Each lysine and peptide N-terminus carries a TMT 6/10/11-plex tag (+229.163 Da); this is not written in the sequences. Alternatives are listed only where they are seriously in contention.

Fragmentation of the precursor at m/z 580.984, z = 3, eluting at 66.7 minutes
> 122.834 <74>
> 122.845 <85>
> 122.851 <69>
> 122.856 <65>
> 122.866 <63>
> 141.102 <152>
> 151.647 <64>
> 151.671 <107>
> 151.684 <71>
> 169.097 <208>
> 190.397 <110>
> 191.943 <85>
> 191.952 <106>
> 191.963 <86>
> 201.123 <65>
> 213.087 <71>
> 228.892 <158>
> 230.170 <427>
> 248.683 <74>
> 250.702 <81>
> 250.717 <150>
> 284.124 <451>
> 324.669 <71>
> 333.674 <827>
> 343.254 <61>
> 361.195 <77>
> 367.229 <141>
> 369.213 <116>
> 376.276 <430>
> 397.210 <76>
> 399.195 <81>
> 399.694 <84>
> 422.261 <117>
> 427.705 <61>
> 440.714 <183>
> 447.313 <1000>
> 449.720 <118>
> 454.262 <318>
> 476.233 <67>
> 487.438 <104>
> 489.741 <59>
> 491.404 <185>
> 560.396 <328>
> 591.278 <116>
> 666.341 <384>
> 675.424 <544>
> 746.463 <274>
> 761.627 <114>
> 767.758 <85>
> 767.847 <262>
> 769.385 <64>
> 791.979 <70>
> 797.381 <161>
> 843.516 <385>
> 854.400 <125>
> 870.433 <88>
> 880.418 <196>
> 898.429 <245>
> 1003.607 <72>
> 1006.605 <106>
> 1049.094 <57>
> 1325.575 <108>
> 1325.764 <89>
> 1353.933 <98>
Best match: HSPDMTPADIAK, 99%
Monoisotopic mass: 1739.9282 Da
Matched intensity: 68%
Bond coverage: 10 of 11
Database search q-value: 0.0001
Protein: ATP-dependent protease subunit HslV (hslV, A0A0D6UCD4)
Location: 141-152
What each peak is:
141.102 → internal-PA-CO
169.097 → internal-PA
213.087 → internal-PD
230.170 → cleaved tag
284.124 → internal-PAD
324.669 → b4-H2O^2
333.674 → b4^2
367.229 → b1
376.276 → y1
397.210 → internal-PADI
399.195 → b5^2
422.261 → y6^2
440.714 → b6-H2O^2
447.313 → y2
449.720 → b6^2
454.262 → b2
560.396 → y3
591.278 → b9^2
666.341 → b4
675.424 → y4
746.463 → y5
769.385 → a5
797.381 → b5
843.516 → y6
870.433 → a6
880.418 → b6-H2O
898.429 → b6

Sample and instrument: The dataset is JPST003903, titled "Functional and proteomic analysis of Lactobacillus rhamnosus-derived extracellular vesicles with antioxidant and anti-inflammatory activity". Species: Lacticaseibacillus rhamnosus. Recorded for this sample: strain: BS-Pro-8 (KCTC 15876BP); material: bacterial vesicles (extracellular vesicles and cell-derived vesicles, pooled); method: TMT 6-plex, nano-LC C18, Orbitrap Exploris 480; tmt channels: extracellular vesicles and cell-derived vesicles. The sample was digested using trypsin. Fragmentation method: HCD.